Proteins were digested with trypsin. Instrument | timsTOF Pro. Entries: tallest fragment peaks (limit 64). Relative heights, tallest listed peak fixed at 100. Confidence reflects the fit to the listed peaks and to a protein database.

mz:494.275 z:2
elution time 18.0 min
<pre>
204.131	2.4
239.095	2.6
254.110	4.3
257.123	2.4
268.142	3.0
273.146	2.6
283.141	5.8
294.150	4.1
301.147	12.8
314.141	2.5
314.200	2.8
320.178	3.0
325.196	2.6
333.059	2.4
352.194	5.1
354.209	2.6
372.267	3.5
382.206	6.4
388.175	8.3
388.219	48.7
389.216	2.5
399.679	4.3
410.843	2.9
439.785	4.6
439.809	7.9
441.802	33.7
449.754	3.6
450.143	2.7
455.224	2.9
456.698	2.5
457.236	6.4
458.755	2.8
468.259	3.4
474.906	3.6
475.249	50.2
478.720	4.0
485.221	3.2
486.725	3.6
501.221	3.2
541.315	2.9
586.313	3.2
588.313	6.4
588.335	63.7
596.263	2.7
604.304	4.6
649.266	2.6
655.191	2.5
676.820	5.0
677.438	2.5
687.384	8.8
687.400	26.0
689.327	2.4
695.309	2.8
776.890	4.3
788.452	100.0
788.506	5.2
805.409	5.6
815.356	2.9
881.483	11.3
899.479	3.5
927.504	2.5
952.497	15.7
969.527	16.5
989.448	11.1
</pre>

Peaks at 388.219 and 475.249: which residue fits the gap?
The residue matching the gap of 87.030 is serine (S), residue mass 87.032.

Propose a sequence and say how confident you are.
AQTVISPSGK (confident, 99%)

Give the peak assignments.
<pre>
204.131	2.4 y2
239.095	2.6 ?
254.110	4.3 ?
257.123	2.4 ?
268.142	3.0 ?
273.146	2.6 ?
283.141	5.8 b3-H2O
294.150	4.1 ?
301.147	12.8 b3
314.141	2.5 ?
314.200	2.8 ?
320.178	3.0 ?
325.196	2.6 ?
333.059	2.4 ?
352.194	5.1 ?
354.209	2.6 ?
372.267	3.5 ?
382.206	6.4 b4-H2O
388.175	8.3 ?
388.219	48.7 y4
389.216	2.5 ?
399.679	4.3 ?
410.843	2.9 ?
439.785	4.6 ?
439.809	7.9 ?
441.802	33.7 ?
449.754	3.6 y9-H2O 2+
450.143	2.7 ?
455.224	2.9 ?
456.698	2.5 ?
457.236	6.4 y5-H2O
458.755	2.8 y9 2+
468.259	3.4 ?
474.906	3.6 ?
475.249	50.2 y5
478.720	4.0 ?
485.221	3.2 ?
486.725	3.6 ?
501.221	3.2 ?
541.315	2.9 ?
586.313	3.2 ?
588.313	6.4 ?
588.335	63.7 y6
596.263	2.7 ?
604.304	4.6 ?
649.266	2.6 ?
655.191	2.5 ?
676.820	5.0 ?
677.438	2.5 ?
687.384	8.8 ?
687.400	26.0 y7
689.327	2.4 ?
695.309	2.8 ?
776.890	4.3 ?
788.452	100.0 y8
788.506	5.2 ?
805.409	5.6 ?
815.356	2.9 ?
881.483	11.3 ?
899.479	3.5 y9-NH3
927.504	2.5 ?
952.497	15.7 ?
969.527	16.5 ?
989.448	11.1 ?
</pre>

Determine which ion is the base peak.
Ion: y8. m/z: 788.452. Corresponds to the last 8 residues (TVISPSGK), charge 1+.

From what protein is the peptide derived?
3-isopropylmalate dehydratase small subunit (leuD, B8GY65), residues 146 to 155.